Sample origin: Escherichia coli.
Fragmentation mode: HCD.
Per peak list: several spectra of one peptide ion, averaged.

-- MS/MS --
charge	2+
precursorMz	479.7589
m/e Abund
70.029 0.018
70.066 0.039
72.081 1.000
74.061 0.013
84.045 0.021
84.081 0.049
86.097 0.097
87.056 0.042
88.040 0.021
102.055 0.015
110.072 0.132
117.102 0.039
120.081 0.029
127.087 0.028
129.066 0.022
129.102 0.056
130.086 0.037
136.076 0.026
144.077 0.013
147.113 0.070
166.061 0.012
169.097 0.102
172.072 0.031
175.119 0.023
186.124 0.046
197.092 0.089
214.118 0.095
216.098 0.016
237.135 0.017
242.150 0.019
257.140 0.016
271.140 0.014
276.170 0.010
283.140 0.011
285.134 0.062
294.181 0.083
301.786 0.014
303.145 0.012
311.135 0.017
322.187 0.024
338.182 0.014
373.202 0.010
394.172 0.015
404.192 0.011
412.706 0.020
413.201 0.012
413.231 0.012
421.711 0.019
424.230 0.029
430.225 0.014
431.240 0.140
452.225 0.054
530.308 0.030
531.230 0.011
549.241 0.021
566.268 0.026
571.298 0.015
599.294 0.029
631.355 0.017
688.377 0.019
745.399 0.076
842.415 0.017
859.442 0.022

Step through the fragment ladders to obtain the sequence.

A precursor at m/z 479.7589 with charge 2+ means a neutral mass of 957.503 Da.

Starting from water plus a proton (19.018), the y series reads from the C-terminus:
y1 147.113: +128.095 = K
y2 294.181: +147.068 = F
y3 431.240: +137.059 = H
y4 530.308: +99.068 = V
y5 631.355: +101.047 = T
y6 688.377: +57.022 = G
y7 745.399: +57.022 = G
y8 859.442: +114.043 = N
End of the y ladder to MH+: 99.07 = V

The b series goes from the N-terminus, and its starting value is a proton (1.007):
b2 214.118: +213.111 = a gap that fits G + R, or N + V (order open)
b3 271.140: +57.022 = G

The matched sequence, VNGGTVHFK, has a theoretical mass of 957.503 Da.

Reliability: secure, 99%
Labelled peaks:
- 72.081: imm(V)
- 74.061: imm(T)
- 84.081: imm(K-17)
- 87.056: imm(N)
- 110.072: imm(H)
- 120.081: imm(F)
- 129.102: y1-18
- 130.086: y1-17
- 144.077: internal-NG-28
- 147.113: y1
- 172.072: internal-NG
- 186.124: a2
- 197.092: b2-17
- 214.118: b2
- 216.098: internal-GGT
- 237.135: internal-VH
- 257.140: internal-HF-28
- 271.140: b3
- 276.170: y2-18
- 285.134: internal-HF
- 294.181: y2
- 311.135: b4-17
- 338.182: internal-TVH
- 373.202: y7^2
- 413.231: y3-18
- 421.711: y8-17^2
- 430.225: y8^2
- 431.240: y3
- 530.308: y4
- 631.355: y5
- 688.377: y6
- 745.399: y7
- 842.415: y8-17
- 859.442: y8